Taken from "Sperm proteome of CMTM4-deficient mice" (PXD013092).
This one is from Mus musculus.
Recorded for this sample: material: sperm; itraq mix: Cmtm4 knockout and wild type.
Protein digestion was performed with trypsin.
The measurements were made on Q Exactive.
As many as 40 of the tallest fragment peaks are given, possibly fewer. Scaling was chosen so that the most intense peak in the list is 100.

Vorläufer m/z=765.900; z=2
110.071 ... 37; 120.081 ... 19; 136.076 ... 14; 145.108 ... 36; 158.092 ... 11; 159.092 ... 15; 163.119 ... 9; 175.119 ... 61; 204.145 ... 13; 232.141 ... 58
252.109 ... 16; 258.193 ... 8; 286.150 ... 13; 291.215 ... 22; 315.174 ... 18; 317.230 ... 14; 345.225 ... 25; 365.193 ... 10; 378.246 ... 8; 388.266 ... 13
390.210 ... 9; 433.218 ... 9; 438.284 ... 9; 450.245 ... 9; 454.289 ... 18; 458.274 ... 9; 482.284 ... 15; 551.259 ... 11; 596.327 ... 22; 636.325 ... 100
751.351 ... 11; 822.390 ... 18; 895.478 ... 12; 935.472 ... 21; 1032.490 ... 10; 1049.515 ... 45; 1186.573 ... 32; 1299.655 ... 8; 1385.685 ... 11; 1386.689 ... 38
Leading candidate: [iTRAQ4plex]-SIHNLADWFQR, 0.99
Modified residues: an iTRAQ 4-plex tag on the N-terminus | Formula: C67[13C]3H103N20[15N]O18 | Share of listed intensity explained: 79% | Source protein: Alpha-(1,3)-fucosyltransferase 4 (Fut4, Q11127) | Protein positions: 423-433 | Protein's organism: Mus musculus | Measured neutral mass: 1529.785 Da | Residues whose order the peaks leave open: F9-Q10
Fragment assignments: 175.119 -> y1+ +R | 450.245 -> y3+ +FQ | 636.325 -> y4+ +W | 751.351 -> y5+ +D | 822.390 -> y6+ +A | 935.472 -> y7+ +L | 1049.515 -> y8+ +N | 1186.573 -> y9+ +H | 1299.655 -> y10+ +I | 232.141 -> b1+ +[iTRAQ4plex]-S | 345.225 -> b2+ +I | 482.284 -> b3+ +H | 596.327 -> b4+ +N | 895.478 -> b7+ +LAD | 158.092 -> y1-NH3+ | 286.150 -> y2-NH3+ | 433.218 -> y3-NH3+ | 1032.490 -> y8-NH3+ | 204.145 -> a1+ | 317.230 -> a2+ | 454.289 -> a3+ | 252.109 -> HN internal | 365.193 -> IHN internal | 110.071 -> imm. H | 120.081 -> imm. F | 159.092 -> imm. W | 145.108 -> intact tag